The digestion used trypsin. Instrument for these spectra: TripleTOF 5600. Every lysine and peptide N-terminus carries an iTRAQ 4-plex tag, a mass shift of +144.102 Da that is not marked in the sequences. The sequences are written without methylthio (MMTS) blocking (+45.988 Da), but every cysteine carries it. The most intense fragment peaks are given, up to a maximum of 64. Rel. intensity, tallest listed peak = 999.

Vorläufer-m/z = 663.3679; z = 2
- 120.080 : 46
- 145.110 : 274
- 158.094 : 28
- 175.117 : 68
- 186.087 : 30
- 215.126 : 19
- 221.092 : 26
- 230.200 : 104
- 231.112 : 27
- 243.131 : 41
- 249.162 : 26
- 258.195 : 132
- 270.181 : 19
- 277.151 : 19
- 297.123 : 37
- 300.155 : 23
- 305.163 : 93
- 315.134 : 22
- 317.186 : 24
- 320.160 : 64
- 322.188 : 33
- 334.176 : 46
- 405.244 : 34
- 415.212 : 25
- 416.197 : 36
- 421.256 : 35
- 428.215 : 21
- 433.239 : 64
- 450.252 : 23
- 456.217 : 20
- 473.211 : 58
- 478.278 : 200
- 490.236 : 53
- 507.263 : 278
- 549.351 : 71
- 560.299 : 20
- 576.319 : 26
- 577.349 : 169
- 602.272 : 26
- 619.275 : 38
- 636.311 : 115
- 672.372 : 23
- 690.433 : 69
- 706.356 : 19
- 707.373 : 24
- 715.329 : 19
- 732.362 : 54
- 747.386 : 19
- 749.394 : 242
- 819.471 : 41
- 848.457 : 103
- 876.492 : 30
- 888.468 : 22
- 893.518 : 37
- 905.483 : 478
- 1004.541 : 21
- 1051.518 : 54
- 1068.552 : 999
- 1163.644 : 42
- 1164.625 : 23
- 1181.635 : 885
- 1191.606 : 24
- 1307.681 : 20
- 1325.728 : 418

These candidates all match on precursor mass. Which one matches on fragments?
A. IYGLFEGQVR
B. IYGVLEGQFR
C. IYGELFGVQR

It is B, IYGVLEGQFR.

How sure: 0.99
Peak identities: imm(F) = 120.080, whole tag = 145.110, y1-17 = 158.094, y1 = 175.117, internal GQ = 186.087, internal YG = 221.092, a1 = 230.200, internal LE = 243.131, b1 = 258.195, internal GVL = 270.181, internal LEG = 300.155, y2-17 = 305.163, internal YGV = 320.160, y2 = 322.188, b2 = 421.256, internal LEGQ = 428.215, y3 = 450.252, b3 = 478.278, y4-17 = 490.236, y4 = 507.263, a4 = 549.351, b4 = 577.349, y5-17 = 619.275, y5 = 636.311, b5 = 690.433, y6-17 = 732.362, y6 = 749.394, b6 = 819.471, y7 = 848.457, b7 = 876.492, y8-17 = 888.468, y8 = 905.483, b8 = 1004.541, y9-17 = 1051.518, y9 = 1068.552, p = 1325.728